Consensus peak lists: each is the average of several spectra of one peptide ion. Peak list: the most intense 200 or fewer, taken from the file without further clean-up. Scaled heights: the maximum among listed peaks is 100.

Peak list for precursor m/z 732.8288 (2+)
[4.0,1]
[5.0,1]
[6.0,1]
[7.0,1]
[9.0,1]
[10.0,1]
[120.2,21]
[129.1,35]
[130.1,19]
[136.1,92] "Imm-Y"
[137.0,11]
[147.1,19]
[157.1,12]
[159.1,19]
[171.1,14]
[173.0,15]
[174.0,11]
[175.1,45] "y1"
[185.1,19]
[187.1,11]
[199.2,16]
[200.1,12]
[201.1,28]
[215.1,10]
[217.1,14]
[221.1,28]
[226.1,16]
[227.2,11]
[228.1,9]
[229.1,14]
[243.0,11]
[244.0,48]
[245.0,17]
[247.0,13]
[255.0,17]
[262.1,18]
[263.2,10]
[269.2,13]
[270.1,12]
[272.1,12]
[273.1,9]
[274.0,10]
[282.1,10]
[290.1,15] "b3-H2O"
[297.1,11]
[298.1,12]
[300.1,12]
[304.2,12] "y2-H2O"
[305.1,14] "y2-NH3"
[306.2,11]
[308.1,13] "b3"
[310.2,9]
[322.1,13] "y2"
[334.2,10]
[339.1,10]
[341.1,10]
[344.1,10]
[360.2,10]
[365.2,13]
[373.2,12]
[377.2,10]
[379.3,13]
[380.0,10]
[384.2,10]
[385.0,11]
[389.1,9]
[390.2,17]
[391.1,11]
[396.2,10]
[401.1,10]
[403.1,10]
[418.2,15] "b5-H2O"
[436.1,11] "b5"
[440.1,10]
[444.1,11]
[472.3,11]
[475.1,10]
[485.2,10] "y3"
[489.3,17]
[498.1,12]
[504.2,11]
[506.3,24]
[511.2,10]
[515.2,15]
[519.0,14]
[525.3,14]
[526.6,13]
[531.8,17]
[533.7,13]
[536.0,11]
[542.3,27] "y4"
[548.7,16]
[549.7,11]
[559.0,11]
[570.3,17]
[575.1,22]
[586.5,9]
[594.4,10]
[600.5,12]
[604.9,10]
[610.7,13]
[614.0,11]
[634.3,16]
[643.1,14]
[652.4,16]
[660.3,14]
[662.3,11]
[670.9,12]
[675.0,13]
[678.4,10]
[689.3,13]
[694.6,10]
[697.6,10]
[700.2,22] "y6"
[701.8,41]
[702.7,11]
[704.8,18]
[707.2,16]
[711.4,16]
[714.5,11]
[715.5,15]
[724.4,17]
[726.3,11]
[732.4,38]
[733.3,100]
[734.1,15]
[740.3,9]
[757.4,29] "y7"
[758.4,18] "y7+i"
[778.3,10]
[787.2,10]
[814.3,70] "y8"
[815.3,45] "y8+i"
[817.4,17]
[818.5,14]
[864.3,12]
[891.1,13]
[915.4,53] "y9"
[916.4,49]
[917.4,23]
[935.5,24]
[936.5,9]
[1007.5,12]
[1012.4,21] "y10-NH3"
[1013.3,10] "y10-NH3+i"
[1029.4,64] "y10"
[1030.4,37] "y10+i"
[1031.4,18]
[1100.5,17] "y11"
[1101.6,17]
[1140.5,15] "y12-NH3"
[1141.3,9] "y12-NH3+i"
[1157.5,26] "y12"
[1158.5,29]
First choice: GSYGANTGGGTGYFR
Match probability: 0.99
PTMs: none | Chemical formula: C63H89N19O22 | Calculated monoisotopic mass: 1463.6430 Da | Explained intensity: 27% | Bond coverage: 11 of 14

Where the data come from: The sample was prepared from Zea mays. Frag. method: HCD. Fragments were measured at unit resolution, so match them within 0.5 m/z.